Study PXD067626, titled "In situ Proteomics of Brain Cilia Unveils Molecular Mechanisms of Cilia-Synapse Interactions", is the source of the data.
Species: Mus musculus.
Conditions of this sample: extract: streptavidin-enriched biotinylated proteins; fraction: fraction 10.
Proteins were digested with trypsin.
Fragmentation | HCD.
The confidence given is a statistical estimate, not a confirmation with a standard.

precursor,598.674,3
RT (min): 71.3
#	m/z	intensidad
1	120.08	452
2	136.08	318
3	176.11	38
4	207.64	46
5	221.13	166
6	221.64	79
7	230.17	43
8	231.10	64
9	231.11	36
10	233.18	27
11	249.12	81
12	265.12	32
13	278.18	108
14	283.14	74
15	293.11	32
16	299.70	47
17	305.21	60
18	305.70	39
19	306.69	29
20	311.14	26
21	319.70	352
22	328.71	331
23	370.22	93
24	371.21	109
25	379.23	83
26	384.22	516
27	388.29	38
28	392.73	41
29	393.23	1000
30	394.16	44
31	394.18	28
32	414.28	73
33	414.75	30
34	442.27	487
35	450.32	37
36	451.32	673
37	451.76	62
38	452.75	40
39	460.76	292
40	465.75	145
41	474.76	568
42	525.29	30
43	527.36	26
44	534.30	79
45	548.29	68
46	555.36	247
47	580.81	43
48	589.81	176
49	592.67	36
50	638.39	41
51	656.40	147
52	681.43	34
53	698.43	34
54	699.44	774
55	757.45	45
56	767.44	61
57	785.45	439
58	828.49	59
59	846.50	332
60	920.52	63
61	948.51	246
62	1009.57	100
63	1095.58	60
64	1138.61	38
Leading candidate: (+304.21)-HLTEYFTFK(+304.21)
Estimated probability: 99%
Mods: a TMTpro tag on the N-terminus and a TMTpro tag on K9
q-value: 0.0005
Measured neutral mass: 1793.000 Da
Ion assignments: {"451.32": "y1+", "299.70": "y2++", "699.44": "y3+", "846.50": "y4+", "1009.57": "y5+", "1138.61": "y6+", "442.27": "b1+", "221.64": "b1++", "555.36": "b2+", "278.18": "b2++", "656.40": "b3+", "328.71": "b3++", "785.45": "b4+", "393.23": "b4++", "948.51": "b5+", "474.76": "b5++", "1095.58": "b6+", "548.29": "b6++", "681.43": "y3-H2O+", "828.49": "y4-H2O+", "414.75": "y4-H2O++", "638.39": "b3-H2O+", "319.70": "b3-H2O++", "767.44": "b4-H2O+", "384.22": "b4-H2O++", "465.75": "b5-H2O++", "589.81": "b7-H2O++", "414.28": "a1+", "527.36": "a2+", "757.45": "a4+", "920.52": "a5+", "592.67": "prec-H2O+++", "221.13": "internal FT-CO", "231.10": "internal TE", "231.11": "internal FT-H2O", "249.12": "internal FT", "265.12": "internal EY-CO", "283.14": "internal YF-CO", "293.11": "internal EY", "311.14": "internal YF", "394.16": "internal TEY", "120.08": "immonium F", "136.08": "immonium Y", "305.21": "tag ion"}